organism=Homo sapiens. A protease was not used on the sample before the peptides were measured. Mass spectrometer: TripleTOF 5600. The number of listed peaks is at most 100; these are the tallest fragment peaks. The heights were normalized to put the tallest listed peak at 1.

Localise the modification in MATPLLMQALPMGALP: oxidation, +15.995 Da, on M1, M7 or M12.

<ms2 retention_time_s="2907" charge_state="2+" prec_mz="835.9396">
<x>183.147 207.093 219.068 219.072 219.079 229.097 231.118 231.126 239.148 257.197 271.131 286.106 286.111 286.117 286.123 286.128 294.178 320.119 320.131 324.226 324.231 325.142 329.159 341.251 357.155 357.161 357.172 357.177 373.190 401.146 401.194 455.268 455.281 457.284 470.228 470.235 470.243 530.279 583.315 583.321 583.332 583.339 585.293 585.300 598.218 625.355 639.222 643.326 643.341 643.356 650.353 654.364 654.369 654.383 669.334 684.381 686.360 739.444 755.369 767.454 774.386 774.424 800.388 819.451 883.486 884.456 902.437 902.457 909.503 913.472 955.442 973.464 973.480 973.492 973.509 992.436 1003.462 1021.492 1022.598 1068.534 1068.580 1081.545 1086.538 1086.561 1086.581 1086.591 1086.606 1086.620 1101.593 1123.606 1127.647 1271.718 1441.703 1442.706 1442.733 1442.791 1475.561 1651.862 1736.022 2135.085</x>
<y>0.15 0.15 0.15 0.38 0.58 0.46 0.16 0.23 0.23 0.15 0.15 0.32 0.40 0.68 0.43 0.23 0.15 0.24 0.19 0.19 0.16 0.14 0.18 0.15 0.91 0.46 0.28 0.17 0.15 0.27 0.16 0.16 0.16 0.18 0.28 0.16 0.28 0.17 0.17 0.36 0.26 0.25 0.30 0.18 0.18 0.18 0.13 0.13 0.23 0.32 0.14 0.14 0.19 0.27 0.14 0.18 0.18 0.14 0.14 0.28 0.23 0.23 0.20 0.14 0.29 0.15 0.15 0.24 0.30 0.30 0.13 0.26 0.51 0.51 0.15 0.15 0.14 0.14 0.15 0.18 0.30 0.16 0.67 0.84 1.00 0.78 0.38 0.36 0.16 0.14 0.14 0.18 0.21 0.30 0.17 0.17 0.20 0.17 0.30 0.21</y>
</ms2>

M1 accounts for b2 at 219.079, b3 at 320.131 and b6 at 643.341, which M7 cannot do. Compatible with b2 at 219.079, b9 at 973.480 and b10 at 1086.561: M1. Not compatible: M12. The location is M1: M[Oxidation]ATPLLMQALPMGALP.

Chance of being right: 99%
Peak labels: 219.079 -> b2, 320.131 -> b3, 530.279 -> b5, 585.300 -> y6, 625.355 -> b6-H2O, 643.341 -> b6, 774.386 -> b7, 884.456 -> b8-H2O, 902.457 -> b8, 955.442 -> b9-H2O, 973.480 -> b9, 1068.580 -> b10-H2O, 1086.561 -> b10, 1442.733 -> b14